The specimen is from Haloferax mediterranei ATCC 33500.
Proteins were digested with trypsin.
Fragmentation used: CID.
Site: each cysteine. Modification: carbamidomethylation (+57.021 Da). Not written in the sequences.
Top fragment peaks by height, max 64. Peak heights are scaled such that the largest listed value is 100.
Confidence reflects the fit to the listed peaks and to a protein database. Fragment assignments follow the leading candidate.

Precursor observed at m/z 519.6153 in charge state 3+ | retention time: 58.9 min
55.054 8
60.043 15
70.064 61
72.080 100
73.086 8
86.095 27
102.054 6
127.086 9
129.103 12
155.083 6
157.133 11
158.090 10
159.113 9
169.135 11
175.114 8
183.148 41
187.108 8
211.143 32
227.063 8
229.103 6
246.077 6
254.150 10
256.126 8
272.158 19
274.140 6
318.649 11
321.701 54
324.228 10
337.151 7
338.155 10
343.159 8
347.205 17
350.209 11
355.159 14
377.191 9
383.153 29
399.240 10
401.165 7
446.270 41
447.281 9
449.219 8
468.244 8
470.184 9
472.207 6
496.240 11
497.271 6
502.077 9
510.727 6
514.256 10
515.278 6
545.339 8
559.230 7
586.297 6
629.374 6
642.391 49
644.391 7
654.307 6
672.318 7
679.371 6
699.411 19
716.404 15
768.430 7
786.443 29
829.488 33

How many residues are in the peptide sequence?
16 amino acid residues.

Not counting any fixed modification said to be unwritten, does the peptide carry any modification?
No modifications to list.

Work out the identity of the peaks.
347.205	y3 +TAR
446.270	y4 +V
545.339	y5 +V
642.391	y6 +P
321.701	y6++
699.411	y7 +G
350.209	y7++
786.443	y8 +S
401.165	b4
672.318	b7 +IAS
158.090	y1-NH3
768.430	y8-H2O
227.063	b2-H2O
383.153	b4-H2O
496.240	b5-H2O
654.307	b7-H2O
102.054	a1
159.113	internal SV-CO
187.108	internal SV
254.150	internal GPV
256.126	internal SVS-H2O
272.158	internal IAS
274.140	internal SVS
60.043	imm(S)
70.064	imm(P)
72.080	imm(V)
86.095	imm(L/I)

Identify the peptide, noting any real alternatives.
EDGVIASVSGPVVTAR
Match confidence: 99%

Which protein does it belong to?
A-type ATP synthase subunit A (atpA, I3R1D1), residues 11 to 26.